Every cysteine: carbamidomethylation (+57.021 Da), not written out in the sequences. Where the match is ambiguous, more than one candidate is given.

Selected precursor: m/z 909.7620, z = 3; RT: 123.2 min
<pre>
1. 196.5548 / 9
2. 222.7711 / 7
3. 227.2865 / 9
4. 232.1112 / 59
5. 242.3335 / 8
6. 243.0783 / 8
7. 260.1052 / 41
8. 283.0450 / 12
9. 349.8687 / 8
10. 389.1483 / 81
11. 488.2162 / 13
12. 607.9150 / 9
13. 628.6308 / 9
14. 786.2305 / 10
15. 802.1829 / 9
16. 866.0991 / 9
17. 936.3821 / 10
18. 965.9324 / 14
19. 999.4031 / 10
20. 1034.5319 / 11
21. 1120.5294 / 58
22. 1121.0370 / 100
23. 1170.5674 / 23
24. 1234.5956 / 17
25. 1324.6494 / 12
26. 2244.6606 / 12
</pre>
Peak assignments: y16^2 (965.9324), y19^2 +PIV (1120.5294), y21^2 +EV (1234.5956), b2 +CV (260.1052), b3 +E (389.1483), b4 +V (488.2162), a2 (232.1112), y19^2 13C (1121.0370)
Peptide: CVEVPIVSFEDCDRSYPGLITDR [0.60]
Precursor neutral mass: 2726.264 Da

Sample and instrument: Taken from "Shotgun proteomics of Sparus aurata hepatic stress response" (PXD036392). organism=Sparus aurata. The protein sample was treated with trypsin for digestion. Measurements were performed with Q Exactive as the instrument.